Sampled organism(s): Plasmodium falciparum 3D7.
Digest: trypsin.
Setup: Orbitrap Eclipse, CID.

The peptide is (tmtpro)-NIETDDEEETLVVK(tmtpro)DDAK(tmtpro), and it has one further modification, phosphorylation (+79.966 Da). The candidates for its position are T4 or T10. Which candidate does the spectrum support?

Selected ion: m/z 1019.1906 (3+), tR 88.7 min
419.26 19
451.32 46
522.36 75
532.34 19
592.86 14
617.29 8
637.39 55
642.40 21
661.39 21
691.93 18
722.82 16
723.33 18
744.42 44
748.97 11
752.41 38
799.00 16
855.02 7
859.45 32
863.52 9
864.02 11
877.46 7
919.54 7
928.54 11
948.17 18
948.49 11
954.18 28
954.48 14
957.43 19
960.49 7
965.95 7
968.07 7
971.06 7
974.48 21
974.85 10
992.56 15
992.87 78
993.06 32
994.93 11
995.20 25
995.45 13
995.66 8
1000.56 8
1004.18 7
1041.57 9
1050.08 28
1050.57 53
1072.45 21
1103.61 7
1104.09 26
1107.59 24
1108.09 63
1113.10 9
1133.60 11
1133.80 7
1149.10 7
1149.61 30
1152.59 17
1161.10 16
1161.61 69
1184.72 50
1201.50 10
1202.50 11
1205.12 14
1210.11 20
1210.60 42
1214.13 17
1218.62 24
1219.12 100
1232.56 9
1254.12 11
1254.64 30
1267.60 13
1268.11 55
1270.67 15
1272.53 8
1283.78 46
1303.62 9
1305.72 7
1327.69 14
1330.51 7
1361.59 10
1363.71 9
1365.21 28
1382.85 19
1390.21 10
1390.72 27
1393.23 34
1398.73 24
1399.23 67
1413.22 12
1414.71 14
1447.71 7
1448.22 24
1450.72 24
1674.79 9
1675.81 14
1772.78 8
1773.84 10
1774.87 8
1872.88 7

y(13)²⁺ at 1050.08, b(6) at 1072.45 and y(14)²⁺ at 1107.59: consistent with T4, not with T10. Localized to T4: (tmtpro)-NIET(ph)DDEEETLVVK(tmtpro)DDAK(tmtpro).

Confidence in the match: high
Peak labels:
m/z 419.26: b(1)
m/z 451.32: y(1)
m/z 522.36: y(2)
m/z 532.34: b(2)
m/z 592.86: y(5)²⁺
m/z 637.39: y(3)
m/z 642.40: y(6)²⁺
m/z 661.39: b(3)
m/z 691.93: y(7)²⁺
m/z 744.42: b(4)-H3PO4
m/z 752.41: y(4)
m/z 799.00: y(9)²⁺
m/z 859.45: b(5)-H3PO4
m/z 863.52: y(10)²⁺
m/z 864.02: y(10)²⁺+i
m/z 957.43: b(5)
m/z 974.48: b(6)-H3PO4
m/z 992.56: y(12)²⁺
m/z 993.06: y(12)²⁺+i
m/z 1050.08: y(13)²⁺
m/z 1050.57: y(13)²⁺+i
m/z 1072.45: b(6)
m/z 1107.59: y(14)²⁺
m/z 1108.09: y(14)²⁺+i
m/z 1149.10: y(15)-H3PO4²⁺
m/z 1152.59: b(14)²⁺
m/z 1161.10: b(15)-H3PO4²⁺
m/z 1184.72: y(5)
m/z 1201.50: b(7)
m/z 1202.50: b(7)+i
m/z 1210.11: b(15)²⁺
m/z 1210.60: b(15)²⁺+i
m/z 1218.62: b(16)-H3PO4²⁺
m/z 1232.56: b(8)-H3PO4
m/z 1267.60: b(16)²⁺
m/z 1283.78: y(6)
m/z 1361.59: b(9)-H3PO4
m/z 1382.85: y(7)
m/z 1772.78: b(12)